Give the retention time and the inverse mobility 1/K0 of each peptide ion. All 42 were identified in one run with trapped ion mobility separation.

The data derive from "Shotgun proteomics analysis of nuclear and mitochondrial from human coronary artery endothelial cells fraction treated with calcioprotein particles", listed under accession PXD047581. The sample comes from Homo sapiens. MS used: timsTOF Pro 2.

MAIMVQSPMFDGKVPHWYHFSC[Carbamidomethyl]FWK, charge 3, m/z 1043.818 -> 1/K0 1.098, RT 46.2 min
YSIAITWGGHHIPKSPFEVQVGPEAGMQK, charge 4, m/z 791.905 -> 1/K0 1.017, RT 39.4 min
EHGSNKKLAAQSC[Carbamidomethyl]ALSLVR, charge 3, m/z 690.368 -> 1/K0 0.892, RT 14.6 min
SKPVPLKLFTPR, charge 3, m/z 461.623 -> 1/K0 0.793, RT 21.7 min
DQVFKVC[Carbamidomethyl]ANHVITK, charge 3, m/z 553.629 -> 1/K0 0.841, RT 18.4 min
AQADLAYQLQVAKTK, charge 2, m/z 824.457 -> 1/K0 1.140, RT 21.3 min
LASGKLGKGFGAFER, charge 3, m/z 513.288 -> 1/K0 0.805, RT 18.0 min
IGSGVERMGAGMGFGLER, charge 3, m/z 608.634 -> 1/K0 0.834, RT 29.9 min
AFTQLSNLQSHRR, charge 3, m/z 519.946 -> 1/K0 0.788, RT 12.7 min
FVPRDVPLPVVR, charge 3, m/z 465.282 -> 1/K0 0.785, RT 31.9 min
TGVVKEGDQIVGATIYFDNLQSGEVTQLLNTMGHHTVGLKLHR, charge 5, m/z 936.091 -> 1/K0 1.029, RT 48.7 min
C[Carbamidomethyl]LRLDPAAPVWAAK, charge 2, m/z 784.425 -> 1/K0 1.041, RT 31.5 min
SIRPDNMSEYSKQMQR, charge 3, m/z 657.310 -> 1/K0 0.922, RT 14.4 min
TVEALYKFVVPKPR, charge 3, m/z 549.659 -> 1/K0 0.861, RT 30.2 min
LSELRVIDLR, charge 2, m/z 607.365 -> 1/K0 0.954, RT 28.4 min
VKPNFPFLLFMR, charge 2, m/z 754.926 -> 1/K0 1.031, RT 48.8 min
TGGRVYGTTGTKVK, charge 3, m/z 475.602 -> 1/K0 0.799, RT 7.2 min
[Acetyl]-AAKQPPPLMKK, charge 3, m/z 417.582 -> 1/K0 0.731, RT 11.3 min
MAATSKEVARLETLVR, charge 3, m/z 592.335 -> 1/K0 0.924, RT 26.4 min
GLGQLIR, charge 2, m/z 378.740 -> 1/K0 0.744, RT 20.2 min
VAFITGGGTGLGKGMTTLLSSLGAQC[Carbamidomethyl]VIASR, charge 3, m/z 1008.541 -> 1/K0 1.279, RT 50.7 min
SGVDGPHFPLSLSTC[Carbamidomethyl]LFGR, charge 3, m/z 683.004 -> 1/K0 0.842, RT 46.4 min
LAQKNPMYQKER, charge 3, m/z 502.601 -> 1/K0 0.845, RT 7.6 min
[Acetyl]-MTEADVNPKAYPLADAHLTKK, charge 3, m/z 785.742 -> 1/K0 1.050, RT 28.5 min
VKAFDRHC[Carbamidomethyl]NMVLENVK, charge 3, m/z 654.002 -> 1/K0 0.871, RT 15.6 min
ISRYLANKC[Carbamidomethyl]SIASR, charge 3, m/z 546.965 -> 1/K0 0.821, RT 10.3 min
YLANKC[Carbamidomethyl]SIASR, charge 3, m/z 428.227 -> 1/K0 0.770, RT 9.1 min
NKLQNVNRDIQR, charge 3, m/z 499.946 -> 1/K0 0.791, RT 8.2 min
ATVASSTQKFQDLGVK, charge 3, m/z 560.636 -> 1/K0 0.806, RT 19.2 min
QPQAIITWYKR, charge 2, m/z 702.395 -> 1/K0 1.026, RT 24.0 min
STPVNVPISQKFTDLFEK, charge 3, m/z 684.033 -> 1/K0 0.860, RT 42.6 min
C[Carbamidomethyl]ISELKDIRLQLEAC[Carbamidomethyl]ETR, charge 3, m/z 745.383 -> 1/K0 0.954, RT 31.8 min
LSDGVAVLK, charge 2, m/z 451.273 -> 1/K0 0.800, RT 18.9 min
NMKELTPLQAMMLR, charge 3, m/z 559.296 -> 1/K0 0.841, RT 38.6 min
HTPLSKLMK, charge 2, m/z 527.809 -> 1/K0 0.877, RT 10.2 min
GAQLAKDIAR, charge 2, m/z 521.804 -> 1/K0 0.894, RT 9.5 min
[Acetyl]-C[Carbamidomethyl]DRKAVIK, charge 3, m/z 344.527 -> 1/K0 0.663, RT 7.7 min
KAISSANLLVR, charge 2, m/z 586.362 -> 1/K0 0.930, RT 16.2 min
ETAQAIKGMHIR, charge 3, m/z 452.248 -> 1/K0 0.785, RT 11.3 min
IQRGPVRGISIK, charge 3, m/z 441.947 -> 1/K0 0.783, RT 11.3 min
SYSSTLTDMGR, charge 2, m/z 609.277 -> 1/K0 0.915, RT 18.2 min
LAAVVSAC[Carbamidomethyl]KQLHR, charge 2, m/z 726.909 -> 1/K0 1.048, RT 12.4 min